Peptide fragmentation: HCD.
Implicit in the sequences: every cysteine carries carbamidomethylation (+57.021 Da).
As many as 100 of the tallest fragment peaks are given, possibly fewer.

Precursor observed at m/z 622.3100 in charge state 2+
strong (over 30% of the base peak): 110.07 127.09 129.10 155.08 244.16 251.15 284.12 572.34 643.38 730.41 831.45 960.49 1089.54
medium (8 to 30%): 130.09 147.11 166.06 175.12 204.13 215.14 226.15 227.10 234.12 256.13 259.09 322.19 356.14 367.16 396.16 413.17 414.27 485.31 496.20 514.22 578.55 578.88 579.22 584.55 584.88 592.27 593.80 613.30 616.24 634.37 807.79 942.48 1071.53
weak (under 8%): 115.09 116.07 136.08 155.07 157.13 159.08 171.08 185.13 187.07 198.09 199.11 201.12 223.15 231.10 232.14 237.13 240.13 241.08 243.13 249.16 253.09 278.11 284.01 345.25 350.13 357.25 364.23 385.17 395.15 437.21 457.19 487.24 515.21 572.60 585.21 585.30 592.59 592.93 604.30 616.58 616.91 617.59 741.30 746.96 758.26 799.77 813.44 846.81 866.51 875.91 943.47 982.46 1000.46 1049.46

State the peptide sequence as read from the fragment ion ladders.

From precursor m/z 622.3100 and charge 2+, the neutral mass comes to 1242.605 Da.

Series: y; read from: C-terminus; start: water plus a proton (19.018):
y1 147.11: +128.09 = K
y2 244.16: +97.05 = P
y3 357.25: +113.09 = L/I
y4 414.27: +57.02 = G
y5 485.31: +71.04 = A
y6 572.34: +87.03 = S
y7 643.38: +71.04 = A
y8 730.41: +87.03 = S
y9 831.45: +101.04 = T
y10 960.49: +129.04 = E
y11 1089.54: +129.05 = E
Spacing between the final y ion and MH+: 154.07 = tentatively G + P, order unknown

Series: b; read from: N-terminus; start: a proton (1.007):
b2 155.08: +154.07 = tentatively G + P, order unknown
b3 284.12: +129.04 = E
b4 413.17: +129.05 = E
b5 514.22: +101.05 = T
b? 1000.46: +486.24 = a gap of unknown composition
MH+ - H2O - last b ion: 225.14 = tentatively K + P, order unknown

Putting the steps together: <154.07>EETSASAGLPK. This is not a full sequence. Any L could be I.

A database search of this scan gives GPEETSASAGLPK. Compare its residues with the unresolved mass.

154.07: GP, 154.074 by calculation
Peptide mass: 1242.609 Da (calculated).

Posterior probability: 0.99
Labelled peaks: 147.11 = y1, 244.16 = y2, 357.25 = y3, 414.27 = y4, 485.31 = y5, 572.34 = y6, 643.38 = y7, 322.19 = y7++, 730.41 = y8, 831.45 = y9, 960.49 = y10, 1089.54 = y11, 593.80 = y12++, 155.08 = b2, 284.12 = b3, 413.17 = b4, 514.22 = b5, 1000.46 = b11, 129.10 = y1-H2O, 130.09 = y1-NH3, 226.15 = y2-H2O, 813.44 = y9-H2O, 942.48 = y10-H2O, 943.47 = y10-NH3, 1071.53 = y11-H2O, 585.30 = y12-NH3++, 395.15 = b4-H2O, 496.20 = b5-H2O, 741.30 = b8-H2O, 982.46 = b11-H2O, 127.09 = a2, 256.13 = a3, 385.17 = a4, 613.30 = precursor-H2O++, 159.08 = internal SA, 199.11 = internal PE-CO, 227.10 = internal PE, 231.10 = internal ET, 241.08 = internal EE-H2O, 259.09 = internal EE, 356.14 = internal PEE, 457.19 = internal PEET